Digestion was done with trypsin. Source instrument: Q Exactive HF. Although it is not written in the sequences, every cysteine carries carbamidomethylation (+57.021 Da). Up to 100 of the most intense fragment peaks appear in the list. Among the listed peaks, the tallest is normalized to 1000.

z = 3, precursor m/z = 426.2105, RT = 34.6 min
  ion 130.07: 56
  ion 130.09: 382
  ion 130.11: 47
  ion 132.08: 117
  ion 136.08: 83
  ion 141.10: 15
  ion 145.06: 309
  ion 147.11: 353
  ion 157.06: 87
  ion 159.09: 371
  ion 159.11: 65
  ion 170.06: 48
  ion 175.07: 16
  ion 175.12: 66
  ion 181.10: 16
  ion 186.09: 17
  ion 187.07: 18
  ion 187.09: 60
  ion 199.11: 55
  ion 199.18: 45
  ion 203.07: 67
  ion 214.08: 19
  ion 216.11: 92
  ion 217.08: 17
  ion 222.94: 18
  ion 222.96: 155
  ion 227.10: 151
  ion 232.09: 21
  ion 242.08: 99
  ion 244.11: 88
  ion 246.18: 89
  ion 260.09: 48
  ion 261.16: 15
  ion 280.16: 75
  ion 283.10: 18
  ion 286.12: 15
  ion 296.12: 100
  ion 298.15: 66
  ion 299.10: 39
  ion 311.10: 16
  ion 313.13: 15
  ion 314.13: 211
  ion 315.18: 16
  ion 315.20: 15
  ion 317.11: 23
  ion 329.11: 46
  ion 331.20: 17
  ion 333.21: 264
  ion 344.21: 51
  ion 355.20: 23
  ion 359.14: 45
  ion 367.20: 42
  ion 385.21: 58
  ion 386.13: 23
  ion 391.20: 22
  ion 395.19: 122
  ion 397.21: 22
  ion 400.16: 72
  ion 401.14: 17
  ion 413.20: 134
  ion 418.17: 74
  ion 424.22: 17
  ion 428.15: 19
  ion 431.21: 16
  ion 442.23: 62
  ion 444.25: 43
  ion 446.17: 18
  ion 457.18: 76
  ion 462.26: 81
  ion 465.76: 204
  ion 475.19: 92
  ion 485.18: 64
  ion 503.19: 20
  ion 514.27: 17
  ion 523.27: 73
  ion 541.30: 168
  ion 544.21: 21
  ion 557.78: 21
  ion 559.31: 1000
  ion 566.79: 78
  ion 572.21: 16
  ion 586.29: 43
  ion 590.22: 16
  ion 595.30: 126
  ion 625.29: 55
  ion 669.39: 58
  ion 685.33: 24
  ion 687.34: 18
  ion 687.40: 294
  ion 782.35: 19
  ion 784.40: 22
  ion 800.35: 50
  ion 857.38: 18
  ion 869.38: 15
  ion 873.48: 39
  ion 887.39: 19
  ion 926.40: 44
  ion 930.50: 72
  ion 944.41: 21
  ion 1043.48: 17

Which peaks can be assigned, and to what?
y1+ = 147.11, y2+ = 246.18, y3+ = 333.21, y4+ = 462.26, y5+ = 559.31, y5++ = 280.16, y6+ = 687.40, y6++ = 344.21, y7+ = 873.48, y8+ = 930.50, y8++ = 465.76, y9++ = 523.27, y10++ = 566.79, y11++ = 595.30, b2+ = 145.06, b3+ = 232.09, b6+ = 590.22, b9+ = 944.41, y1-NH3+ = 130.09, y3-H2O+ = 315.20, y4-H2O+ = 444.25, y5-H2O+ = 541.30, y6-H2O+ = 669.39, y9-H2O++ = 514.27, y10-H2O++ = 557.78, y11-H2O++ = 586.29, b3-H2O+ = 214.08, b4-H2O+ = 329.11, b5-H2O+ = 386.13, b6-H2O+ = 572.21, b9-H2O+ = 926.40, internal SD-CO = 175.07, internal PE-CO = 199.11, internal SD = 203.07, internal GW-CO = 216.11, internal ES = 217.08, internal PE = 227.10, internal GSD-H2O = 242.08, internal GW = 244.11, internal GSD = 260.09, internal PES-H2O = 296.12, internal PES = 314.13, internal WK = 315.18, internal GSDG = 317.11, internal KPE = 355.20, internal DGW = 359.14, internal PESV = 413.20, internal KPES = 442.23, internal SDGW = 446.17, Imm-W = 159.09

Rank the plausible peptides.
SGSDGWKPESVK (almost certain, 99%)

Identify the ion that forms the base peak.
m/z 559.31, ion y5+, the last 5 residues (PESVK), charge 1+.

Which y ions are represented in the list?
y1, y2, y3, y4, y5, y6, y7, y8, y9, y10 and y11.